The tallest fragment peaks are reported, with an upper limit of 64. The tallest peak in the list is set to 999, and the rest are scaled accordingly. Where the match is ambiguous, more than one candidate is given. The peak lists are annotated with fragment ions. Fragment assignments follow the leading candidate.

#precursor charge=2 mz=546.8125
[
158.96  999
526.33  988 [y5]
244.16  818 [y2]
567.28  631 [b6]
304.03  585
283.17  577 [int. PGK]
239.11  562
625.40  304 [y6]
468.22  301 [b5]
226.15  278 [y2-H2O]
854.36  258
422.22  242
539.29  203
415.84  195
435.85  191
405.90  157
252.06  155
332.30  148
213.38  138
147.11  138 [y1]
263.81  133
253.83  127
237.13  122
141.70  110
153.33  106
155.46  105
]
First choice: TGATHVPGKPK [90%]
Modified residues: none
Calculated monoisotopic mass: 1091.6087 Da
Error: +1.6 ppm
Intensity explained: 47%
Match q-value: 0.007
Measured neutral mass: 1091.610 Da

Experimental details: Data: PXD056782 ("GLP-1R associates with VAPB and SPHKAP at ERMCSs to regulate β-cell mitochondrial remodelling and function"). The sample was prepared from Rattus norvegicus. Experimental condition: material: beta cell line (insulinoma cells); extract: anti-FLAG co-immunoprecipitate, on-bead tryptic digest. Proteins were cut into peptides with trypsin. MS/MS on Q Exactive, fragmentation by HCD.